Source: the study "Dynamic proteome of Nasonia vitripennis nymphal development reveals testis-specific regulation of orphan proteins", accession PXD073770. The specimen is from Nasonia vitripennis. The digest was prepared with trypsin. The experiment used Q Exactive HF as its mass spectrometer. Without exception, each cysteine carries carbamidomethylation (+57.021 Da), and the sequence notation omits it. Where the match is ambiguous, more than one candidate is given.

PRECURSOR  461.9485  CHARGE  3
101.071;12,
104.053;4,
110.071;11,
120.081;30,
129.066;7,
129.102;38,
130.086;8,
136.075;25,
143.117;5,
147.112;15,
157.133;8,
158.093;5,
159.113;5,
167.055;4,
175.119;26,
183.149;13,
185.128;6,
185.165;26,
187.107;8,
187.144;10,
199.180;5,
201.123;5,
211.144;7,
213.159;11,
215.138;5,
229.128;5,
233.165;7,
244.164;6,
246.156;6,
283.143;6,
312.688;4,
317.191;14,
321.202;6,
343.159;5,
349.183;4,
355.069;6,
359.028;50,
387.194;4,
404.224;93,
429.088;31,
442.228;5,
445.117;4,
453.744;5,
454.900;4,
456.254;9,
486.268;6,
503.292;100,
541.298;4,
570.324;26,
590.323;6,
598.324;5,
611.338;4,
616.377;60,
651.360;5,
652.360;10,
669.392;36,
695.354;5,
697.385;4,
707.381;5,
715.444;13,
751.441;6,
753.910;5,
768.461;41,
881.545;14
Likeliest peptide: VKLNDVVIVSAAR (prob. 95%)
Precursor neutral mass: 1382.824 Da
Assignments: y1-NH3 = 158.093; internal VS-CO = 159.113; y1 = 175.119; internal VI-CO = 185.165; internal VS = 187.107; b2-NH3 = 211.144; internal VI = 213.159; y2-NH3 = 229.128; y2 = 246.156; y3 = 317.191; internal LND = 343.159; y4-NH3 = 387.194; y4 = 404.224; internal LNDV = 442.228; y5-NH3 = 486.268; y5 = 503.292; b5 = 570.324; y6 = 616.377; b6-NH3 = 652.360; b6 = 669.392; y7 = 715.444; b7-NH3 = 751.441; b7 = 768.461; b8 = 881.545